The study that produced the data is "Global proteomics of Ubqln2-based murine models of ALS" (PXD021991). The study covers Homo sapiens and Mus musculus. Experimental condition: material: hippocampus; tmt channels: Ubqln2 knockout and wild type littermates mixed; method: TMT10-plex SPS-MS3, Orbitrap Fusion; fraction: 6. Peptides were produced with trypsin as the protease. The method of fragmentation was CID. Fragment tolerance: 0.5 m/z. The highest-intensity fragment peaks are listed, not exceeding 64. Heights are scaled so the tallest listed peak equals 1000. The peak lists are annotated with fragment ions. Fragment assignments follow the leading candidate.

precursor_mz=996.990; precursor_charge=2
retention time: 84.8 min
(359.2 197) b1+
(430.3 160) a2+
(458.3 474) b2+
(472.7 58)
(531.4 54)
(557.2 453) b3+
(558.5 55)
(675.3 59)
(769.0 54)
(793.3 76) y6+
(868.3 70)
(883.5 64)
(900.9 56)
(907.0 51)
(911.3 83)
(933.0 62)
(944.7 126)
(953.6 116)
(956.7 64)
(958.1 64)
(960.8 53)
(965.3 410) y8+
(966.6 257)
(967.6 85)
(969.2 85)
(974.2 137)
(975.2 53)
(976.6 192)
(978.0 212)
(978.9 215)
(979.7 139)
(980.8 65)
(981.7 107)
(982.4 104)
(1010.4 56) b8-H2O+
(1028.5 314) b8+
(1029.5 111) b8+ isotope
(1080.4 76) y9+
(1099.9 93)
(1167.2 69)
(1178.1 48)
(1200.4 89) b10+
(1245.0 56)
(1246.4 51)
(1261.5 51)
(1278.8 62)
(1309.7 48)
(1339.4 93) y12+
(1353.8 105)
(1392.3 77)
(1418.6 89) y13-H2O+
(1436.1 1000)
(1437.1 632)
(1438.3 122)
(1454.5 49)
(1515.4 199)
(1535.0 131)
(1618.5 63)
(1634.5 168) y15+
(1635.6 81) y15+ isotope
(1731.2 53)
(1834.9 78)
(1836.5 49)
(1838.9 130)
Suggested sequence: (+229.16)-EVVPSTADATWESESR
Confidence in the match: near certain
Modifications: a TMT 6/10/11-plex tag on the N-terminus
Monoisotopic mass: 1991.9639 Da
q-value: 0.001
Protein: Neurocan core protein (Ncan, P55066)
Taxon: Mus musculus
Precursor neutral mass: 1991.965 Da
Order not shown by the fragments: S5-A7, A9-T10, W11-R16